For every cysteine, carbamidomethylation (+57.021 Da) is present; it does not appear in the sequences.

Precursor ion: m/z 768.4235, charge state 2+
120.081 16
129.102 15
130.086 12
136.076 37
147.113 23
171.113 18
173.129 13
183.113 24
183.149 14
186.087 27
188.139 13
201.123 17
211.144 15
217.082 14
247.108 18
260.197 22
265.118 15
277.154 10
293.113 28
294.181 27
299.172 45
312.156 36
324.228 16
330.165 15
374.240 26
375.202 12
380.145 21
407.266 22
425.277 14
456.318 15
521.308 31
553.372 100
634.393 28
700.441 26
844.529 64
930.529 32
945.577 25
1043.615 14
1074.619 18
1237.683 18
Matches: {"IGQYETPILFNLK": "99%"}
Elemental formula: C73H114N16O20 | Theoretical neutral mass: 1534.8395 Da | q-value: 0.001 | Neutral mass: 1534.832 Da | Cleavage: one end was not made by the enzyme
Explained peaks:
120.081 16 F immonium
129.102 15 y1-H2O
130.086 12 y1-NH3
136.076 37 Y immonium
147.113 23 y1
171.113 18 b2
173.129 13 ?
183.113 24 ?
183.149 14 internal PI-CO
186.087 27 internal GQ
188.139 13 ?
201.123 17 ?
211.144 15 internal PI
217.082 14 ?
247.108 18 ?
260.197 22 y2
265.118 15 internal YE-CO
277.154 10 ?
293.113 28 internal YE
294.181 27 ?
299.172 45 b3
312.156 36 ?
324.228 16 internal PIL
330.165 15 ?
374.240 26 y3
375.202 12 internal LFN
380.145 21 ?
407.266 22 ?
425.277 14 internal TPIL
456.318 15 ?
521.308 31 y4
553.372 100 ?
634.393 28 y5
700.441 26 ?
844.529 64 y7
930.529 32 ?
945.577 25 y8
1043.615 14 ?
1074.619 18 y9
1237.683 18 y10

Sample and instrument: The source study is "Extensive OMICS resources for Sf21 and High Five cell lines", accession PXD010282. The study covers Spodoptera frugiperda and Trichoplusia ni. Sample conditions: strain: Sf21; material: cells; extract: tryptic peptides, high pH reversed-phase prefractionated; method: MaxQuant Andromeda peak list, HCD FTMS. The digestion used trypsin. Fragment m/z values are singly charged equivalents where a charge could be assigned, and as recorded otherwise.